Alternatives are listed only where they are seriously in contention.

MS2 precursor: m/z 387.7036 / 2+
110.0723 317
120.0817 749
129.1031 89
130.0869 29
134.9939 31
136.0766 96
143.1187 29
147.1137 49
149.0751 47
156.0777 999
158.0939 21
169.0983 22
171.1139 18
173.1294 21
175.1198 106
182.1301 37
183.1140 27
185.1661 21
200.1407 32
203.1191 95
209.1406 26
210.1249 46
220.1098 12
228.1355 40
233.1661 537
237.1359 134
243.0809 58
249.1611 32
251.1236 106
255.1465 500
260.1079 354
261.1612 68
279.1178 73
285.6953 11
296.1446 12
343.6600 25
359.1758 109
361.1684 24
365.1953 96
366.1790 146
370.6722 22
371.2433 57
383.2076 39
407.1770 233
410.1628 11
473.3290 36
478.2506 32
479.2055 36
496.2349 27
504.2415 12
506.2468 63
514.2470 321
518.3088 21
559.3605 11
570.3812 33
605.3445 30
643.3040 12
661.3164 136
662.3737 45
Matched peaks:
| m/z | ion |
|---|---|
| 156.0777 | y1 +H |
| 255.1465 | y2 +V |
| 383.2076 | y3 +Q |
| 514.2470 | y4 +M |
| 661.3164 | y5 +F |
| 261.1612 | b2 +IF |
| 237.1359 | y2-H2O |
| 365.1953 | y3-H2O |
| 366.1790 | y3-NH3 |
| 496.2349 | y4-H2O |
| 233.1661 | a2 |
| 200.1407 | internal QV-CO |
| 228.1355 | internal QV |
| 251.1236 | internal FM-CO |
| 260.1079 | internal MQ |
| 279.1178 | internal FM |
| 359.1758 | internal MQV |
| 407.1770 | internal FMQ |
| 506.2468 | internal FMQV |
| 110.0723 | imm(H) |
| 120.0817 | imm(F) |
Best candidate: IFMQVH (98%)
Chemical formula: C36H55N9O8S | Monoisotopic mass: 773.3894 Da | Error: +4.1 ppm | Share of listed intensity explained: 79% | Cleavages seen: 5 of 5 | From protein: Aminopeptidase O (AOPEP, Q8N6M6) | Residues: 580-585 | Measured neutral mass: 773.393 Da

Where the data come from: Sample origin: Homo sapiens. Peptides were fragmented with HCD.